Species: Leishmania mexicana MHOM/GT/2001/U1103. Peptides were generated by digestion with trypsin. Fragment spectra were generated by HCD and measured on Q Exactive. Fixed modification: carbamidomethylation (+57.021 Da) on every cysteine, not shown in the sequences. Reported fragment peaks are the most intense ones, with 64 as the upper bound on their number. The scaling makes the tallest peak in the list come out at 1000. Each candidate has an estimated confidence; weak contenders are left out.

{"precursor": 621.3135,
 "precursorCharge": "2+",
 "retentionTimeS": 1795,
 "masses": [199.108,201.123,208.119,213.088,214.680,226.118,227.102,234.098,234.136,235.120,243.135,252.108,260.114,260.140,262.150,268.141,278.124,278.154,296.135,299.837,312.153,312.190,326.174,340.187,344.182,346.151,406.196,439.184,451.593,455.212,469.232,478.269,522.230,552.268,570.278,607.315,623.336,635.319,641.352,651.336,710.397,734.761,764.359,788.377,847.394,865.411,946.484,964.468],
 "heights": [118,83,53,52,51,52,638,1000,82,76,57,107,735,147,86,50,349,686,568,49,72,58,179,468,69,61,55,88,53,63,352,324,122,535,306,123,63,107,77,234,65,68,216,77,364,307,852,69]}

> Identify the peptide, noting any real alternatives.
GTHPEIETVMK
Match confidence: secure, 99%
Next best: none in contention

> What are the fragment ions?
278.15 is y2; 478.27 is y4; 607.32 is y5; 946.48 is y8; 296.14 is b3; 522.23 is b5; 635.32 is b6; 764.36 is b7; 865.41 is b8; 964.47 is b9; 260.14 is y2-H2O; 278.12 is b3-H2O; 847.39 is b8-H2O; 268.14 is a3; 326.17 is int(IET-H2O); 340.19 is int(PEI); 344.18 is int(IET); 469.23 is int(PEIE); 570.28 is int(PEIET)

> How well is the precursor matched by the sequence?
From the calculated m/z, 621.3134, an error of +0.2 ppm follows.

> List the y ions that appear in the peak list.
y2, y4, y5 and y8.

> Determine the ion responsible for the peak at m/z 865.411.
At m/z 865.411: b8, corresponding to the first 8 residues (GTHPEIET), charge 1+.